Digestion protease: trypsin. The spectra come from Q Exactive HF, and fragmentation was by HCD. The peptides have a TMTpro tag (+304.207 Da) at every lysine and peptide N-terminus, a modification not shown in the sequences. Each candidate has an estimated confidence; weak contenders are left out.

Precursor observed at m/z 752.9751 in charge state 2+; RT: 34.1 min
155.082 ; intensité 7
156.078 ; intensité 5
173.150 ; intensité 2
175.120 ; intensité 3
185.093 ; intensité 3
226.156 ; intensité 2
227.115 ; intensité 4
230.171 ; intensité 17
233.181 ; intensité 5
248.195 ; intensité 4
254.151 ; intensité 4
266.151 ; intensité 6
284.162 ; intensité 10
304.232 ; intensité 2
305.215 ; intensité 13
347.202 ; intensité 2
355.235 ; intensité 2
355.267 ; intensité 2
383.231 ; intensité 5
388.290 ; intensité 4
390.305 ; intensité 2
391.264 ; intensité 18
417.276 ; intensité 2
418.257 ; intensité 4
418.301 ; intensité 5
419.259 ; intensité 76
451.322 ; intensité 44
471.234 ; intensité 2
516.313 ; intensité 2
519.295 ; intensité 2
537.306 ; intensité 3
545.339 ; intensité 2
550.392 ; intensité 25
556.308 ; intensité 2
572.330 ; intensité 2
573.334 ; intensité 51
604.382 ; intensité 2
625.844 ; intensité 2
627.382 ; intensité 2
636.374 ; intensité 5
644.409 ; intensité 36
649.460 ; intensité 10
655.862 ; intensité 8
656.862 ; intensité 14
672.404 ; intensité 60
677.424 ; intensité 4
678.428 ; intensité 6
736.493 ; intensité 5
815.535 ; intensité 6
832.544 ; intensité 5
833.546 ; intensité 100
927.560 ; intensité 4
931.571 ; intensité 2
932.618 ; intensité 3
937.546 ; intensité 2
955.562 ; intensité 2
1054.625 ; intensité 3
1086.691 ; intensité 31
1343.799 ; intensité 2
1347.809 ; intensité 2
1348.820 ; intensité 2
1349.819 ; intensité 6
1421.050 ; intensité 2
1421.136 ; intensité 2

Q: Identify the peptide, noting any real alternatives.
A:
1) NPGVPSVVK, probability 99%

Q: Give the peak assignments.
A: 155.08: int. PG, 185.09: int. PS, 254.15: int. PGV, 266.15: int. VPS-H2O, 284.16: int. VPS, 305.22: whole tag, 383.23: int. VPSV, 391.26: a1, 417.28: y5 2+, 419.26: b1, 451.32: y1, 516.31: b2, 537.31: int. PGVPSV, 545.34: a3, 550.39: y2, 556.31: b3-NH3, 573.33: b3, 644.41: a4, 649.46: y3, 672.40: b4, 736.49: y4, 815.54: y5-H2O, 833.55: y5, 927.56: a7, 932.62: y6, 937.55: b7-H2O, 955.56: b7, 1054.63: b8, 1086.69: y8

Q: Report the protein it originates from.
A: Regulatory-associated protein of mTOR (Rptor, Q8K4Q0), residues 1022 to 1030.

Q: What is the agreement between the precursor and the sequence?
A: Theory gives m/z 752.9708; the error is then +5.7 ppm.

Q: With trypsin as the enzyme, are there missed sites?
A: Missed cleavages: none.